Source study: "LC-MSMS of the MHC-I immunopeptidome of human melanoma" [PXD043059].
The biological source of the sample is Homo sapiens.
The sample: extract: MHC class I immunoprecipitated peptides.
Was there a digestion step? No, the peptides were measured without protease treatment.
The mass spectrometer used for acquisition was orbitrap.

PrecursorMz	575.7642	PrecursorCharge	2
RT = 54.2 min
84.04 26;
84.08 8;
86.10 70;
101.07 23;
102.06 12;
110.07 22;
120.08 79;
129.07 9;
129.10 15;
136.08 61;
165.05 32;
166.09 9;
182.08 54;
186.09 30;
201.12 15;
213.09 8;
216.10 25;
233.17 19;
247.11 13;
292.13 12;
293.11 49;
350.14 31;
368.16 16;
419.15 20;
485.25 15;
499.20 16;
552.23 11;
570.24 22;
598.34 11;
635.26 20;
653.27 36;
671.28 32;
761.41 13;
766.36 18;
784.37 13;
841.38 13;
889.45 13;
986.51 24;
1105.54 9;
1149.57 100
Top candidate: ETHMATLGQY, 99%
Modified residues: none
Monoisotopic mass: 1149.5125 Da
Precursor error: +1.2 ppm
Intensity explained: 56%
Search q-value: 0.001
Taxon: Homo sapiens
Precursor neutral mass: 1149.514 Da
Fragment annotation:
84.04 → imm(E-H2O)
86.10 → imm(L/I)
101.07 → imm(Q)
102.06 → a1+
110.07 → imm(H)
136.08 → imm(Y)
182.08 → y1+
186.09 → int GQ
213.09 → b2-H2O+
292.13 → y2-H2O+
293.11 → y2-NH3+
350.14 → y3-NH3+
368.16 → b3+
499.20 → b4+
552.23 → b5-H2O+
570.24 → b5+
653.27 → b6-H2O+
671.28 → b6+
766.36 → b7-H2O+
784.37 → b7+
841.38 → b8+